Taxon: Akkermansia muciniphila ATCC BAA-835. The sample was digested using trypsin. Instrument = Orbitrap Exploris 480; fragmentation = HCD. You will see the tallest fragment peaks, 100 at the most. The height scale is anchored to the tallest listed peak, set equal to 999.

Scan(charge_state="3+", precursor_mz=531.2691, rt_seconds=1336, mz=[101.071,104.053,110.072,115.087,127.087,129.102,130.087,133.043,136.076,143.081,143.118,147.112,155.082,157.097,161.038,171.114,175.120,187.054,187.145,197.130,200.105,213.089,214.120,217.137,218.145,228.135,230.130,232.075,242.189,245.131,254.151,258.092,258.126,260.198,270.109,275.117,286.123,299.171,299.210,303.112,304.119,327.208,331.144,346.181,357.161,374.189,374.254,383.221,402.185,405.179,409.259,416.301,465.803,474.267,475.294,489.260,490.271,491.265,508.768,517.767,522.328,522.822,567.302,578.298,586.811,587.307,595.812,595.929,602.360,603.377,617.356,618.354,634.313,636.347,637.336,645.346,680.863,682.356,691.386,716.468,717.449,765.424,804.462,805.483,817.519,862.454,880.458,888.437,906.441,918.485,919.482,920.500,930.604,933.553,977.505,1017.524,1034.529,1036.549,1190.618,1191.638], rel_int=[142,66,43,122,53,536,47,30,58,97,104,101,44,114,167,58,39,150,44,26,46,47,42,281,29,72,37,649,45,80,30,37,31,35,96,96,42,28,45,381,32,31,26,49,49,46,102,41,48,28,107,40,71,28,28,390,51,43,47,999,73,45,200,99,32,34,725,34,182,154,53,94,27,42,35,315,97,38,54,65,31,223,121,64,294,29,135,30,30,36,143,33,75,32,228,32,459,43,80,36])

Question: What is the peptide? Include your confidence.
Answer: CGAAVGVGPDYLDRAK, 0.99

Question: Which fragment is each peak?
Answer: 115.087: internal-AA-CO, 127.087: internal-GP-CO, 129.102: y1-H2O, 130.087: y1-NH3, 133.043: a2, 136.076: Imm-Y, 143.081: internal-AA, 143.118: internal-AV-CO, 147.112: y1, 155.082: internal-GP, 157.097: internal-VG, 161.038: b2, 171.114: internal-AV, 200.105: internal-GAA, 213.089: internal-PD, 214.120: internal-GVG, 228.135: internal-AVG, 232.075: b3, 254.151: internal-VGP, 270.109: internal-GPD, 275.117: a4, 299.171: internal-GAAV, 303.112: b4, 374.189: a5, 374.254: y3, 383.221: y6^2, 402.185: b5, 489.260: y8^2, 517.767: y9^2, 567.302: y10^2, 586.811: y11-H2O^2, 595.812: y11^2, 602.360: y5, 636.347: y12-H2O^2, 645.346: y12^2, 680.863: y13^2, 765.424: y6, 880.458: y7, 977.505: y8, 1034.529: y9, 1190.618: y11